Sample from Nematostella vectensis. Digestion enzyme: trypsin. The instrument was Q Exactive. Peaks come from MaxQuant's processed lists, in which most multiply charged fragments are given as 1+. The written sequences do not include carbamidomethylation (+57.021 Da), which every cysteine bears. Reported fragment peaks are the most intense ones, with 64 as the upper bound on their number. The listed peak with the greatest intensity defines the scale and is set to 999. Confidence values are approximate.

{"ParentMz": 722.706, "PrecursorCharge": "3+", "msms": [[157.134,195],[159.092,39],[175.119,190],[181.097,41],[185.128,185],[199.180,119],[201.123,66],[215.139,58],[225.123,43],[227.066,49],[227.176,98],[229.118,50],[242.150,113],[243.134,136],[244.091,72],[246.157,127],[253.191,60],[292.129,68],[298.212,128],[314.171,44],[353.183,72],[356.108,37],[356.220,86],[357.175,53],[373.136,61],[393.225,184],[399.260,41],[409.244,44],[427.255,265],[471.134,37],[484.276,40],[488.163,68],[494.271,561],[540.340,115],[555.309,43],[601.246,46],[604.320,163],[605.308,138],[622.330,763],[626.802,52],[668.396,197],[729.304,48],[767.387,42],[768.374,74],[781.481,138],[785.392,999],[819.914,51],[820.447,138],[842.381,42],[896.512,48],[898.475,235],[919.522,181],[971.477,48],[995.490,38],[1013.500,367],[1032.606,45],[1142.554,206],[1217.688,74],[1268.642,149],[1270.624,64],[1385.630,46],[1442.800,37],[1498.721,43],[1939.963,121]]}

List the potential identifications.
ALLELQLDQEDLYQTFAR
Est. probability: 99%
Other candidates: nothing close

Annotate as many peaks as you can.
mz,ion
157.134,a2
175.119,y1
185.128,b2
199.180,internal LL-CO
201.123,internal LD-CO
215.139,internal LE-CO
225.123,internal LE-H2O
227.176,internal LL
229.118,internal LD
242.150,internal LQ
243.134,internal LE
244.091,internal DQ
246.157,y2
292.129,internal YQ
298.212,b3
356.220,internal LLE
357.175,internal QLD
373.136,internal DQE
393.225,y3
399.260,a4
409.244,b4-H2O
427.255,b4
484.276,internal LELQ
488.163,internal DQED
494.271,y4
540.340,b5
604.320,y5-H2O
605.308,y5-NH3
622.330,y5
626.802,y10-H2O++
668.396,b6
767.387,y6-H2O
768.374,y6-NH3
781.481,b7
785.392,y6
896.512,b8
898.475,y7
995.490,y8-H2O
1013.500,y8
1142.554,y9
1268.642,b11
1270.624,y10
1385.630,y11
1498.721,y12

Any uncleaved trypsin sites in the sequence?
None.

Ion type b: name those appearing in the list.
b2, b3, b4, b5, b6, b7, b8 and b11.

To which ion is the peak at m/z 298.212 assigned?
For m/z 298.212, the assignment is b3: the first 3 residues (ALL), charge 1+.